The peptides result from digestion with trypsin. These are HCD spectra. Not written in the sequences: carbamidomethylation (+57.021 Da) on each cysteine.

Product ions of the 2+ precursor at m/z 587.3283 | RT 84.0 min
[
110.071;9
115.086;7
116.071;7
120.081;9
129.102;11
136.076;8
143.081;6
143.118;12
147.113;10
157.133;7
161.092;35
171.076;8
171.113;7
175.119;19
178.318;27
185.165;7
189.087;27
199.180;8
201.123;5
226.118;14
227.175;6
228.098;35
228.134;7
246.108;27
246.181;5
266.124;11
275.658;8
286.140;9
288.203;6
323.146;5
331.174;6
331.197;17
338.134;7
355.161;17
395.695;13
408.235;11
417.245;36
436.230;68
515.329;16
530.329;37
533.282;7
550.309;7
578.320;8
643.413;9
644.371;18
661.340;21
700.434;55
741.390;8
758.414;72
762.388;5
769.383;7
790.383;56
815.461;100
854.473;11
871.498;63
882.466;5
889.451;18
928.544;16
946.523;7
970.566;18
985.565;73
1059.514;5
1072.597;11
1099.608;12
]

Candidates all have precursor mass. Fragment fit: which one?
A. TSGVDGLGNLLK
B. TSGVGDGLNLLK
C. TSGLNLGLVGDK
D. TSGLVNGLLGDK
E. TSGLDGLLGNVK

E
Count the b and y ions that match: 6 for A, 6 for B, 8 for C, 8 for D and 13 for E.

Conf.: 99%
Ions assigned: 147.113 y1, 246.181 y2, 417.245 y4, 530.329 y5, 643.413 y6, 700.434 y7, 815.461 y8, 408.235 y8++, 928.544 y9, 985.565 y10, 1072.597 y11, 189.087 b2, 246.108 b3, 129.102 y1-H2O, 171.076 b2-H2O, 228.098 b3-H2O, 161.092 a2, 578.320 precursor-H2O++, 143.118 internal GL-CO, 171.113 internal GL, 199.180 internal LL-CO, 227.175 internal LL, 286.140 internal GLD